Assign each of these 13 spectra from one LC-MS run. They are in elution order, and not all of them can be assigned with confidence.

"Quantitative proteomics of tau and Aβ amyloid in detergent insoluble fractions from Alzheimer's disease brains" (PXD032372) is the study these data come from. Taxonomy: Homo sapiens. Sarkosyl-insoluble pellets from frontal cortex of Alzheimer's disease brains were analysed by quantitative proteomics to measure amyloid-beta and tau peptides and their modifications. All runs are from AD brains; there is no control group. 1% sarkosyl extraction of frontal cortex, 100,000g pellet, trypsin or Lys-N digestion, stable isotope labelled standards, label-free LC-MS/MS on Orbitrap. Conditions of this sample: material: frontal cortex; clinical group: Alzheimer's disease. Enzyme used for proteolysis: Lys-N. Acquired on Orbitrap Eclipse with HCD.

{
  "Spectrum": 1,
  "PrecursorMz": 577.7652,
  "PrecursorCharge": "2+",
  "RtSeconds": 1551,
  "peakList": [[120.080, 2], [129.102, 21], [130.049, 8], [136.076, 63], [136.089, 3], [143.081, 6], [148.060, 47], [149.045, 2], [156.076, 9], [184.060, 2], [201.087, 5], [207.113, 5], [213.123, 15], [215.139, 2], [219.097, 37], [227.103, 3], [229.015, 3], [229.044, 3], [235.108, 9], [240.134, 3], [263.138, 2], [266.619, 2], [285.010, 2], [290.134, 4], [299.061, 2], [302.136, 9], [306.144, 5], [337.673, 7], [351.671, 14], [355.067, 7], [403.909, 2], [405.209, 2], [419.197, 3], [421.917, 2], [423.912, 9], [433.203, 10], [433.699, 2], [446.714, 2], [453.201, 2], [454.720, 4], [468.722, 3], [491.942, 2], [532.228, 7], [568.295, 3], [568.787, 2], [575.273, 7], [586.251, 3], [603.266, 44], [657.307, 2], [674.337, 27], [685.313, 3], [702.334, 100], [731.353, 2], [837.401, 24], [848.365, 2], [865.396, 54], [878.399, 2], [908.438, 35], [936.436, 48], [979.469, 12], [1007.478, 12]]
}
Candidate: RC[Carbamidomethyl]SQAVYAAE [0.99]
Species: Homo sapiens
Fragment matches: b6 at 702.334, Imm-Y at 136.076, b7 at 865.396, b8 at 936.436, y1 at 148.060, b5 at 603.266, y2 at 219.097, a8 at 908.438, a6 at 674.337, a7 at 837.401, b6^2 at 351.671, b9 at 1007.478, b7^2 at 433.203, int(YA) at 235.108, b5^2 at 302.136, y1-H2O at 130.049, b4 at 532.228, a5 at 575.273, int(AA) at 143.081, int(YA-CO) at 207.113, int(YAA) at 306.144, y2-H2O at 201.087, y3 at 290.134, b8^2 at 468.722, b6-NH3 at 685.313, y4 at 453.201, b7-NH3 at 848.365, int(VY) at 263.138

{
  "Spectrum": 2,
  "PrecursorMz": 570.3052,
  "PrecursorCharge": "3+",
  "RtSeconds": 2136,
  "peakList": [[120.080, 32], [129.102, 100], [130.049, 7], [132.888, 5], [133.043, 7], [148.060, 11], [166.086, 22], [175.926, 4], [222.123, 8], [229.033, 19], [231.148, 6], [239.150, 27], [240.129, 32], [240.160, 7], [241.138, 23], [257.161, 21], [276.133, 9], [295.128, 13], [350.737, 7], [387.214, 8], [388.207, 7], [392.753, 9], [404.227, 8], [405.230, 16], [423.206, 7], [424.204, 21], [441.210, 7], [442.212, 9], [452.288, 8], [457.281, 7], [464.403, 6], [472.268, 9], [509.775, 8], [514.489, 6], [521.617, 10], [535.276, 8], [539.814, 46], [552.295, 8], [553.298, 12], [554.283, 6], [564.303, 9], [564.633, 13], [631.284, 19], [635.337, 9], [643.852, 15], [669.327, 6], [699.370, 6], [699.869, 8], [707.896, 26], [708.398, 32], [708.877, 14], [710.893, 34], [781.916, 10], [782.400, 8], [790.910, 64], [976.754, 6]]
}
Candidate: KC[Carbamidomethyl]GGIDKR[Dimethyl]TIEKFE [0.45] or KC[Carbamidomethyl]GGIDK[Dimethyl]RTIEKFE [0.35]
Fragment matches (top candidate): y13^2 at 790.910, y8^2 at 539.814, y12^2 at 710.893, Imm-F at 120.080, b12^2 13C at 708.398, b12^2 at 707.896, b6 at 631.284, b11^2 at 643.852, y2 at 295.128, parent-NH3^3 at 564.633, y1 at 148.060, y13-H2O^2 at 781.916, b8^2 at 472.268, b11-NH3^2 at 635.337, parent-H2O^3 at 564.303, b12-NH3^2 13C at 699.869, y13-NH3^2 at 782.400, y1-H2O at 130.049, Imm-C(cam) at 133.043, b12-NH3^2 at 699.370

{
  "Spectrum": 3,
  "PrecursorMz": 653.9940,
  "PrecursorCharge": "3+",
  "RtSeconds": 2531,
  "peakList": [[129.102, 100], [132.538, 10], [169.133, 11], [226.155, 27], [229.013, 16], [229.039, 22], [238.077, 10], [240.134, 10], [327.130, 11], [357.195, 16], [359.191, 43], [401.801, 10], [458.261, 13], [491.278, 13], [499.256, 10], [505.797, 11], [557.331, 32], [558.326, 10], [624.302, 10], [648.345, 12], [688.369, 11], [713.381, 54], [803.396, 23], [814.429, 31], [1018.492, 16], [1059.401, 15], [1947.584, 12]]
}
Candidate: KTEVVMN[Deamidated]SQQTPVGTPKD [0.90]
Species: Homo sapiens
Fragment matches: y7 at 713.381, b3 at 359.191, b5 at 557.331, y8 at 814.429, int(PK) at 226.155, b7 at 803.396, y7^2 at 357.195, b9 at 1018.492, b4 at 458.261, b6 at 688.369, b11^2 at 624.302, y5-H2O at 499.256

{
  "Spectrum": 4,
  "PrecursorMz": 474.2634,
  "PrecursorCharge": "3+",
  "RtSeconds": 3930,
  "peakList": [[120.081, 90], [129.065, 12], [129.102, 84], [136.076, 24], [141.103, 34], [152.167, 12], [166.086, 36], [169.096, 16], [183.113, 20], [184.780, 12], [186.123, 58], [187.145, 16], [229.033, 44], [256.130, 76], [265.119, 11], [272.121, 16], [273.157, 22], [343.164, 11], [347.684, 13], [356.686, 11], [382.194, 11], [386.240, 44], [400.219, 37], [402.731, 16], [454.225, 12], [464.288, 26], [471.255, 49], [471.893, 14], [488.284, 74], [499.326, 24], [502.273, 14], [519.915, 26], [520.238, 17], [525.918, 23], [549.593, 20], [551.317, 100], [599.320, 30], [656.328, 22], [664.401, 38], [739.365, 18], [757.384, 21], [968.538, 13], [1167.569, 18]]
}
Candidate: KGVDAQGTLSK[Carbamidomethyl]IF [0.75]
Fragment matches: y4 at 551.317, Imm-F at 120.081, b2 at 186.123, b5 at 471.255, int(LSK[Carbamidomethyl]) at 386.240, y5 at 664.401, b4 at 400.219, y1 at 166.086, b6 at 599.320, y3 at 464.288, int(LSK[Carbamidomethyl]I) at 499.326, int(SK[Carbamidomethyl]) at 273.157, b8 at 757.384, b8-H2O at 739.365, b2-NH3 at 169.096, y7-H2O^2 at 402.731, b5-NH3 at 454.225

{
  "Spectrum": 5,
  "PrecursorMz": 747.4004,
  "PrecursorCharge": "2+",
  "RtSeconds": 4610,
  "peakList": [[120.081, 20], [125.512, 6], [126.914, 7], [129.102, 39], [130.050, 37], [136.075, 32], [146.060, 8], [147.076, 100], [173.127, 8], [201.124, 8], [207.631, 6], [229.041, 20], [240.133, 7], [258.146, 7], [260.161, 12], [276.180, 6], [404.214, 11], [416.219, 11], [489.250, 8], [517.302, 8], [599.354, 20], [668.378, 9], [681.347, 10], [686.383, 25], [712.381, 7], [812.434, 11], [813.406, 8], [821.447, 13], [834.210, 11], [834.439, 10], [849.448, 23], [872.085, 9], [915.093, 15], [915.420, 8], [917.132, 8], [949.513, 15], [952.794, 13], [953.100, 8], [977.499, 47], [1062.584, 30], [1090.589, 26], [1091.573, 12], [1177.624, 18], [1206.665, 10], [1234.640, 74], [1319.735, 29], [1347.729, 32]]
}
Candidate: RLESLSYQLSGLQ [0.99]
Species: Homo sapiens
Fragment matches: y1 at 147.076, b11 at 1234.640, b8 at 977.499, y1-NH3 at 130.050, b12 at 1347.729, Imm-Y at 136.075, a12 at 1319.735, b9 at 1090.589, b6 at 686.383, b7 at 849.448, b5 at 599.354, b10 at 1177.624, a8 at 949.513, a7 at 821.447, y2 at 260.161, b7-H2O^2 at 416.219, y4 at 404.214, b6-H2O at 668.378, int(SL-CO) at 173.127, int(SL) at 201.124, y5 at 517.302, b8^2 at 489.250, int(LSG) at 258.146, int(LSG-H2O) at 240.133

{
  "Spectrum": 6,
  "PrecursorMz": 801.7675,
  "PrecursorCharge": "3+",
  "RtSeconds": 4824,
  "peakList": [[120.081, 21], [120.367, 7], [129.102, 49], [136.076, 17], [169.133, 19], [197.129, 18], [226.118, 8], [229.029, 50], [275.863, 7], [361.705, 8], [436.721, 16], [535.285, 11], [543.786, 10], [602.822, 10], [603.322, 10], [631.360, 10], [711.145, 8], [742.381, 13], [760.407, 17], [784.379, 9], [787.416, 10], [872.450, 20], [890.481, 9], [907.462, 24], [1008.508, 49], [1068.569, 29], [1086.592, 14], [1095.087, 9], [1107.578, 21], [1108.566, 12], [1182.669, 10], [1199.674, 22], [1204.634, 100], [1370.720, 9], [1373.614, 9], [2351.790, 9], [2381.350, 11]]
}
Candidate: KLATQSNEITIPVTFESRAQLG [0.90]
Species: Homo sapiens
Fragment matches: y11 at 1204.634, y9 at 1008.508, b10-H2O at 1068.569, y8 at 907.462, b11 at 1199.674, y10 at 1107.578, Imm-F at 120.081, b8 at 872.450, int(PV-CO) at 169.133, int(PV) at 197.129, y7 at 760.407, b8^2 at 436.721, b10 at 1086.592, y7-H2O at 742.381, b10-NH3^2 at 535.285, y11^2 13C at 603.322, y11^2 at 602.822, b10^2 at 543.786, y6 at 631.360

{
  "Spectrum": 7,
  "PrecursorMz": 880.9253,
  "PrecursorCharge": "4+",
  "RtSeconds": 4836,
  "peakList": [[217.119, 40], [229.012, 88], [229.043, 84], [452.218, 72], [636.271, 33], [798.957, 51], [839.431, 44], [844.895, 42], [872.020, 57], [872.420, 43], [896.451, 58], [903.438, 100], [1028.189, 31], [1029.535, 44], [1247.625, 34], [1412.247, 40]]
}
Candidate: KASITWKGPEHNTLNNDGHYSISYSDLGEATL at M+2 [0.55]
Fragment matches: b16^2 at 896.451, b15^2 at 839.431

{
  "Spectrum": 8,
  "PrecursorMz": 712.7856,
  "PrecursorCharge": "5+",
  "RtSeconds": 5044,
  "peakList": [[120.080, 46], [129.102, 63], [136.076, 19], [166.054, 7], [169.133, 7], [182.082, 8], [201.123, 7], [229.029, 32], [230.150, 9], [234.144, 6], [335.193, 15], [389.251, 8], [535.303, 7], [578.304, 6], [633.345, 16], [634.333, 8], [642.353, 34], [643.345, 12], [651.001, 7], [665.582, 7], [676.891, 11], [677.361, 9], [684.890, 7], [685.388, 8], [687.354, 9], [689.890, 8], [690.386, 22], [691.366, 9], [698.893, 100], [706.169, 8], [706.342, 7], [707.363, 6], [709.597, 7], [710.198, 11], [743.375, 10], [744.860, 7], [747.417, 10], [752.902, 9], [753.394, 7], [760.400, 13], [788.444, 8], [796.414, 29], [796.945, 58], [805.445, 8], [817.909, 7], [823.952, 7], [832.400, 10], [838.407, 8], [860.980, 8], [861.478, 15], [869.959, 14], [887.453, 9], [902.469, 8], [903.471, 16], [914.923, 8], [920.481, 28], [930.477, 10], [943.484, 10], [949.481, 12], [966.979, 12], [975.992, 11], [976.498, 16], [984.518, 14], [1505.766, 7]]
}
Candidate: KLLEGEENRITIPVQTFSNLQIRETSLDTKS [0.90]
Species: Homo sapiens
Fragment matches: b12^2 at 698.893, b14^2 at 796.945, Imm-F at 120.080, b11^2 at 642.353, y14^2 at 796.414, y16^2 at 920.481, b12-NH3^2 at 690.386, b11-H2O^2 at 633.345, y17-NH3^2 13C at 976.498, y3 at 335.193, b15^2 13C at 861.478, y17^2 at 984.518, y15^2 at 869.959, y17-NH3^2 at 975.992, b13^2 at 747.417, y13^2 at 752.902, int(TK) at 230.150, y12-NH3^2 at 687.354, b12-H2O^2 at 689.890, b14-NH3^2 at 788.444, b15^2 at 860.980, b3-H2O^2 at 169.133, int(SL) at 201.123, y2 at 234.144

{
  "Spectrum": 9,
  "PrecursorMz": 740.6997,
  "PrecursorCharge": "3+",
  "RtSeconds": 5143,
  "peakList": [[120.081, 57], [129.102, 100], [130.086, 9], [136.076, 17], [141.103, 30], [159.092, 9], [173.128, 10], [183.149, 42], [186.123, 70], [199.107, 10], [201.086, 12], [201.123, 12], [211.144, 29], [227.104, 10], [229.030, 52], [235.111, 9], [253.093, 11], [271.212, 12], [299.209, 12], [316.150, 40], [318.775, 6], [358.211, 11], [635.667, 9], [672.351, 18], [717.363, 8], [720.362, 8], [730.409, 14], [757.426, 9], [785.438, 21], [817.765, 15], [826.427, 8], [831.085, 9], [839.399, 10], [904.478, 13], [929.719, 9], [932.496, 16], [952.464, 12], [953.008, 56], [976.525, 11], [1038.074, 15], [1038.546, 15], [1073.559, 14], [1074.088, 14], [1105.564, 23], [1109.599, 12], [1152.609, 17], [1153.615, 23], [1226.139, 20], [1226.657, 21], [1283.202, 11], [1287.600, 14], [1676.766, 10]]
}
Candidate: KVTVEDLFSEDFKIHDPEA at M+1 [0.90]
Species: Homo sapiens
Fragment matches: Imm-F at 120.081, y3 at 316.150, b2-NH3 at 211.144, b7 at 785.438, b6 at 672.351, b8 at 932.496, y11 at 1287.600, b16^2 at 952.464, y2-H2O at 201.086, b14^2 at 826.427

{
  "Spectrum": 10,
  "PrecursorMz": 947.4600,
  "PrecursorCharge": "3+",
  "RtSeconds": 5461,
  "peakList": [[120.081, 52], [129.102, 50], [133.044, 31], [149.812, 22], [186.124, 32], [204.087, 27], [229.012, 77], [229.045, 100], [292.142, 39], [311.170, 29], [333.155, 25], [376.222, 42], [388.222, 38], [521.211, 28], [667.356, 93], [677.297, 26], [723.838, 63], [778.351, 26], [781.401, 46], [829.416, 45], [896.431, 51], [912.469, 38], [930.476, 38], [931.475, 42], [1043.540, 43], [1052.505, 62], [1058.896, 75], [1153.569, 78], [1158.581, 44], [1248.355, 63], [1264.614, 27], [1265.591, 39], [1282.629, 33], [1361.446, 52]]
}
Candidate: [Carbamidomethyl]-KTTPTGWTLDQC[Carbamidomethyl]IQTGVDNPGHPFI [0.75] or K[Carbamidomethyl]TTPTGWTLDQC[Carbamidomethyl]IQTGVDNPGHPFI [0.10]
Species: Homo sapiens
Fragment matches (top candidate): y6 at 667.356, y11 at 1153.569, b12^2 at 723.838, y10 at 1052.505, Imm-F at 120.081, y8 at 896.431, y7 at 781.401, b7 at 829.416, b10 at 1158.581, b9 at 1043.540, y3 at 376.222, b8 13C at 931.475, int(PGH) at 292.142, b8 at 930.476, b8-H2O at 912.469, b3 at 388.222, b1 at 186.124, Imm-C(cam) at 133.044, y12-NH3 at 1264.614

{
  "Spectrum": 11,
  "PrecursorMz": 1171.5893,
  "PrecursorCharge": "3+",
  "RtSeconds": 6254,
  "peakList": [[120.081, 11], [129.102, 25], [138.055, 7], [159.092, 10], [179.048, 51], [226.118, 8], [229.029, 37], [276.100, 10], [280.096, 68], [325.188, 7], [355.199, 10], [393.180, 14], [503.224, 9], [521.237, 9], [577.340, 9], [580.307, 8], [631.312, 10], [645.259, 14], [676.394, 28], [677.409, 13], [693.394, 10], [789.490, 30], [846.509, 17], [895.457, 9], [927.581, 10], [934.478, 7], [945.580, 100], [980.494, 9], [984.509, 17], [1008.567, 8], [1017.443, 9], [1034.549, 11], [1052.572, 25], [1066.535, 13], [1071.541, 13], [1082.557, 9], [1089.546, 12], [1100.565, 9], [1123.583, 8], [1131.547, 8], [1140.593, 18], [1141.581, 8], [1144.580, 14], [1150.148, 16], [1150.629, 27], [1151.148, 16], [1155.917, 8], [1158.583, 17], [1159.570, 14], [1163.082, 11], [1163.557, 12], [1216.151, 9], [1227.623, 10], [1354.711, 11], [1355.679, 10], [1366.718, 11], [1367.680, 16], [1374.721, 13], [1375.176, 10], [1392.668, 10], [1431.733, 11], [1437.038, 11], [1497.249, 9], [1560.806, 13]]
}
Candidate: KAYLTVLGVPEKPQISGFSSPVM[Oxidation]EGDLMQLTC[Carbamidomethyl] at M+1 [0.45] or KAYLTVLGVPEKPQISGFSSPVMEGDLM[Oxidation]QLTC[Carbamidomethyl] at M+1 [0.40]
Species: Homo sapiens
Fragment matches (top candidate): b9 at 945.580, y2 at 280.096, y1 at 179.048, b7 at 789.490, b6 at 676.394, b8 at 846.509, b22^2 at 1150.148, y3 at 393.180, int(PVM[Oxidation]EGD) at 645.259, Imm-F at 120.081, int(PEK) at 355.199, int(PEKPQI) at 693.394, b9-H2O at 927.581, y4 at 521.237, b5 at 577.340, y4-H2O at 503.224, b19^2 at 1008.567, int(PEKPQ) at 580.307

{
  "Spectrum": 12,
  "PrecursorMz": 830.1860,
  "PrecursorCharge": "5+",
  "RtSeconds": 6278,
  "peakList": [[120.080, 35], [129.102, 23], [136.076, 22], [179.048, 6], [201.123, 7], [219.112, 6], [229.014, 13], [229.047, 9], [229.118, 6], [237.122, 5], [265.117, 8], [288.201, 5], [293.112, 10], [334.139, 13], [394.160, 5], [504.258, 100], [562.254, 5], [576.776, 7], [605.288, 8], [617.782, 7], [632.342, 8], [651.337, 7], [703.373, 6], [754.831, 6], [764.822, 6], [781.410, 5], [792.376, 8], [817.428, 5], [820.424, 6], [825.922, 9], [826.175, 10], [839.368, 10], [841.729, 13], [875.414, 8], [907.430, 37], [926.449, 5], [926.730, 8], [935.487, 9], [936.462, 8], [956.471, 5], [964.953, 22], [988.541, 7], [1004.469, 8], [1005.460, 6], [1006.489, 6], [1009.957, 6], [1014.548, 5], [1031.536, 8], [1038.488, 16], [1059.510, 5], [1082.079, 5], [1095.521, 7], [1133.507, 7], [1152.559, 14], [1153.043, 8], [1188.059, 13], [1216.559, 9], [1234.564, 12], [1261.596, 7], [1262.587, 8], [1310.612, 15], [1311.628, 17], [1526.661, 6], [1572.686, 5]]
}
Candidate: KTVGM[Oxidation]VAGDEETYEVFADLFDPVIQERHN[Deamidated]GYDPRTM [0.85]
Species: Homo sapiens
Fragment matches: y4 at 504.258, y15^2 at 907.430, Imm-F at 120.080, Imm-Y at 136.076, y16^2 at 964.953, y17^2 at 1038.488, y19^2 at 1152.559, y20^2 at 1188.059, int(FAD) at 334.139, b12 at 1234.564, int(YE) at 293.112, y7 at 839.368, b12-H2O at 1216.559, b6 at 632.342, y15^3 at 605.288, int(TY) at 265.117, b9 at 875.414, y20^3 at 792.376, b10 at 1004.469, b12^2 at 617.782, int(TV) at 201.123, y21^2 at 1261.596, b11 at 1133.507, int(EV) at 229.118, y25^3 at 1005.460, b14 at 1526.661, b14-H2O^2 at 754.831, b7 at 703.373, int(FA) at 219.112, int(ETY) at 394.160, int(TY-CO) at 237.122

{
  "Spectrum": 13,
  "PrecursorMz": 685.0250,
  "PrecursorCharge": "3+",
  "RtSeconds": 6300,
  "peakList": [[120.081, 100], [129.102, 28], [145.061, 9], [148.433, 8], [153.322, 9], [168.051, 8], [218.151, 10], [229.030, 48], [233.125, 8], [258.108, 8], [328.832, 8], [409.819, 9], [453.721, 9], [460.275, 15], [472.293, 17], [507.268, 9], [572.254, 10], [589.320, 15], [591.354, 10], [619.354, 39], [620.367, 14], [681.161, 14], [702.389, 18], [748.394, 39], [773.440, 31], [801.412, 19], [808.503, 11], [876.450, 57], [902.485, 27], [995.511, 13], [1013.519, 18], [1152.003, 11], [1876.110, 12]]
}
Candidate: RTITFEQFQEALEELAK [0.99]
Species: Homo sapiens
Fragment matches: Imm-F at 120.081, b7 at 876.450, b6 at 748.394, b5 at 619.354, y7 at 773.440, y1-H2O at 129.102, y8 at 902.485, y9-NH3 at 1013.519, b4 at 472.293, y4 at 460.275, y5 at 589.320, y2 at 218.151, y9-NH3^2 at 507.268, int(EQ) at 258.108